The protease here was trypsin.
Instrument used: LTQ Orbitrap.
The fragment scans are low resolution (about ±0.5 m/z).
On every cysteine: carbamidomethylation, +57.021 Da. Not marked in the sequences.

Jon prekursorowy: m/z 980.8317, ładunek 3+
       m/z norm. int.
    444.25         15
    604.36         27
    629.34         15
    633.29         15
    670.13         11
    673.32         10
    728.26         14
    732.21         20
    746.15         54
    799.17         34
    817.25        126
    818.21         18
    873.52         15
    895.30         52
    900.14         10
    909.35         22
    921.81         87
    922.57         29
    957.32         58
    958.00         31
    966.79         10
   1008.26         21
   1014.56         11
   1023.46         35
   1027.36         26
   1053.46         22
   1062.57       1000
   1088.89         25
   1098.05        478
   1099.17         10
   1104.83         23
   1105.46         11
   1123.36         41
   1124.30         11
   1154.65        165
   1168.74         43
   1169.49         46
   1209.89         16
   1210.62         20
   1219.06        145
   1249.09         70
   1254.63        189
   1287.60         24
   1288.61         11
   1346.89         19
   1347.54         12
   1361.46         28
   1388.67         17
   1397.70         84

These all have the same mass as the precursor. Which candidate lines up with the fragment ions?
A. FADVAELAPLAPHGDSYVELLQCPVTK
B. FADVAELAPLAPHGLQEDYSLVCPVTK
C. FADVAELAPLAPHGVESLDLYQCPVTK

Option C, FADVAELAPLAPHGVESLDLYQCPVTK. Matching b and y ions: 21 for A, 19 for B and 27 for C.

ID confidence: very strong
Annotation:
- 746.15: b7
- 799.17: b8-H2O
- 817.25: b8
- 818.21: b8 iso1
- 895.30: y7
- 909.35: b18^2+
- 921.81: y16^2+
- 957.32: y17^2+
- 1008.26: y8
- 1023.46: b20^2+
- 1027.36: b10
- 1053.46: y19-H2O^2+
- 1062.57: y19^2+
- 1088.89: y20-H2O^2+
- 1098.05: y20^2+
- 1104.83: b21^2+
- 1123.36: y9
- 1124.30: y9 iso1
- 1154.65: y21^2+
- 1169.49: b22^2+
- 1219.06: y22^2+
- 1249.09: b23^2+
- 1254.63: y23^2+
- 1361.46: y25^2+
- 1397.70: b26^2+